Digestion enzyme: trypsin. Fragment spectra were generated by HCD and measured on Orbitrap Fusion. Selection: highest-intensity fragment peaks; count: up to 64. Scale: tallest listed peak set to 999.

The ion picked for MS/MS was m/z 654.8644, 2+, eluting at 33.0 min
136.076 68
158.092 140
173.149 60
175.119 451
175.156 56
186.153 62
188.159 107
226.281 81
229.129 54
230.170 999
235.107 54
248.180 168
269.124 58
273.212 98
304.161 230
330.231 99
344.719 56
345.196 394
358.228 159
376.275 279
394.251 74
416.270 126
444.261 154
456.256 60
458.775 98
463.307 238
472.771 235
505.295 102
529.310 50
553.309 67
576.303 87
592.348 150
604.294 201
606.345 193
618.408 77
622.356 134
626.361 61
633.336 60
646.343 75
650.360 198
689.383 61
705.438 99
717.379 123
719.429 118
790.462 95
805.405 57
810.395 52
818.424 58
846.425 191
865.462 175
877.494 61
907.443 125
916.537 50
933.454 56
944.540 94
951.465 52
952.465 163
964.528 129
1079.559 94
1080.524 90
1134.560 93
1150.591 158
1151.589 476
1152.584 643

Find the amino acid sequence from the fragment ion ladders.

Precursor record: m/z 654.8644 | charge 2+ | neutral mass 1307.714 Da.

y ions read from the C-terminal end; the starting point is water plus a proton (19.018):
y1 376.275: +357.257 = K(+229.16)
y2 463.307: +87.032 = S
y3 592.348: +129.041 = E
y4 705.438: +113.090 = L/I
y5 865.462: +160.024 = C(+57.02)
y6 964.528: +99.066 = V
What is left from the last y ion to MH+: 344.19 = D with the terminal +229.16

b ladder as read from the N-terminus, with a proton (1.007) as the base:
b1 345.196: +344.189 = D with the terminal +229.16
b2 444.261: +99.065 = V
b3 604.294: +160.033 = C(+57.02)
b4 717.379: +113.085 = L/I
b5 846.425: +129.046 = E
b6 933.454: +87.029 = S
From the last b ion up to MH+ less water: 357.26 = K(+229.16)

Peptide match [TMT6plex]-DVC[Carbamidomethyl]LESK[TMT6plex]; calc. mass 1307.716 Da. The steps do not tell L from I, so the letters chosen there are not shown by the ladders.

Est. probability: 99%
Peaks accounted for: 230.170 [whole tag], 345.196 [b(1)], 376.275 [y(1)], 416.270 [a(2)], 444.261 [b(2)], 463.307 [y(2)], 576.303 [a(3)], 592.348 [y(3)], 604.294 [b(3)], 646.343 [parent-17^2+], 689.383 [a(4)], 705.438 [y(4)], 717.379 [b(4)], 818.424 [a(5)], 846.425 [b(5)], 865.462 [y(5)], 933.454 [b(6)], 964.528 [y(6)]